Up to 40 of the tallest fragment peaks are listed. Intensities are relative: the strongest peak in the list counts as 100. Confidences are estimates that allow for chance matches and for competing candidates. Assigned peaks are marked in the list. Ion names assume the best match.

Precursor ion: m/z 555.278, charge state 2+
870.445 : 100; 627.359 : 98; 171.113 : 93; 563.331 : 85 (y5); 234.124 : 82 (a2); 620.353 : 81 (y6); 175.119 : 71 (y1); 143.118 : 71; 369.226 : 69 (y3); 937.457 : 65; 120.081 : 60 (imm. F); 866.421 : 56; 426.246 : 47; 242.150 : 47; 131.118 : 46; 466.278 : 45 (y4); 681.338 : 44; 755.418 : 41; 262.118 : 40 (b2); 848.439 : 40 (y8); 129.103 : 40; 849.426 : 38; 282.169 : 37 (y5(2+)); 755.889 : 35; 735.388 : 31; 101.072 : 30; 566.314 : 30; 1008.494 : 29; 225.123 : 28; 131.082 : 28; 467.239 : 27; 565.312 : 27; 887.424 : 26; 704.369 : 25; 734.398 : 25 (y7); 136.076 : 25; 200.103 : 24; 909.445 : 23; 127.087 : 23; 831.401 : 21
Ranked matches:
- NFNNGPPPPR (0.99)
Explained intensity: 34%
From protein: Y-box protein (yps, O46173)
Position in protein: 289-298
Neutral mass: 1108.541 Da
Order taken from the database: N1-F2

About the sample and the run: Organism of origin: Drosophila melanogaster. Proteolysis: trypsin. Note that the data were acquired on Q Exactive with HCD fragmentation.